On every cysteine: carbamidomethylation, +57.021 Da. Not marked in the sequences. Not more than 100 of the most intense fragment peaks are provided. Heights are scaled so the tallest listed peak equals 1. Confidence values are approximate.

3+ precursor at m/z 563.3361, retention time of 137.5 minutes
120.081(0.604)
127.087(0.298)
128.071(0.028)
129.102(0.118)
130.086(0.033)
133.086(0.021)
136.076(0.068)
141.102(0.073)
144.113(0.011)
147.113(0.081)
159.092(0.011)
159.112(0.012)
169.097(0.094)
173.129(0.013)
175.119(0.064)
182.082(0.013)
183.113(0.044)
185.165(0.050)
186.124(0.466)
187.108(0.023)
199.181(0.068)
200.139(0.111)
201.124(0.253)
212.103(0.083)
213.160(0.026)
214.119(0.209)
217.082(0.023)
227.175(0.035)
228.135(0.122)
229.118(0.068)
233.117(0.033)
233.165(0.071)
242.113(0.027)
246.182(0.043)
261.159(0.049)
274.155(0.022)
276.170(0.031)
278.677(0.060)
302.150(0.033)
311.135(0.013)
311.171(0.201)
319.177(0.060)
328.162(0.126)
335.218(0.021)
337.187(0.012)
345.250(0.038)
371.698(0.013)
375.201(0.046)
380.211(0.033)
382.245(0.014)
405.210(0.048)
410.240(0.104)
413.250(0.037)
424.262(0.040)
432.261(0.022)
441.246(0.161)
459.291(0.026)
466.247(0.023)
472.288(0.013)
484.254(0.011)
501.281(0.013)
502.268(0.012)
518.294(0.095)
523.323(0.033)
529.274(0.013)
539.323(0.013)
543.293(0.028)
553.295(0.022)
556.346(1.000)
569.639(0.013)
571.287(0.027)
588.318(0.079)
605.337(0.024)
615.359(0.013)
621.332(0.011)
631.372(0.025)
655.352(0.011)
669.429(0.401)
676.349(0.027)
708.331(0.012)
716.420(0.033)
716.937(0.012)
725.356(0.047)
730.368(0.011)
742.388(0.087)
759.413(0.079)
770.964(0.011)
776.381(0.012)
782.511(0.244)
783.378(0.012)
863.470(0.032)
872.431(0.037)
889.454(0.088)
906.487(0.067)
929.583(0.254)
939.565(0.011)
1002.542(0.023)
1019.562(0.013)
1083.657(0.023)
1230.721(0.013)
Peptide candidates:
1. NVNIFK[Carbamyl]FIIPNVVK	very high, 99%
Modifications: carbamylation on K6; Formula: C81H130N20O19; Precursor error: +2.6 ppm; Intensity explained: 73%; Bond coverage: 12 of 13; Protein match: L-lactate dehydrogenase A chain (LDHA, P00338); Residues: 113-126; Organism: Homo sapiens
Assigned peaks: 120.081 [imm. F]; 129.102 [y1-H2O]; 130.086 [y1-NH3]; 147.113 [y1]; 173.129 [y3(2+)]; 186.124 [a2]; 199.181 [int II-CO]; 200.139 [int NI-CO]; 212.103 [int PN]; 214.119 [b2]; 227.175 [int II]; 228.135 [int NI]; 233.165 [int IF-CO]; 246.182 [y2]; 261.159 [int IF]; 278.677 [y5(2+)]; 311.135 [b3-NH3]; 311.171 [int PNV]; 319.177 [int FK[Carbamyl]]; 328.162 [b3]; 335.218 [y6(2+)]; 345.250 [y3]; 371.698 [b6-NH3(2+)]; 375.201 [int NIF]; 380.211 [b6(2+)]; 410.240 [int PNVV]; 413.250 [a4]; 432.261 [int IFK[Carbamyl]]; 441.246 [b4]; 459.291 [y4]; 466.247 [int FK[Carbamyl]F]; 501.281 [b8-H2O(2+)]; 539.323 [y5-NH3]; 556.346 [y5]; 571.287 [b5-NH3]; 588.318 [b5]; 615.359 [b10(2+)]; 669.429 [y6]; 742.388 [b6-NH3]; 759.413 [b6]; 782.511 [y7]; 889.454 [b7-NH3]; 906.487 [b7]; 929.583 [y8]; 1002.542 [b8-NH3]; 1019.562 [b8]; 1083.657 [y9-NH3]; 1230.721 [y10-NH3]

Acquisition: Biological source: Homo sapiens. Recorded for this sample: material: glioblastoma cell line cells. Fragmentation: HCD.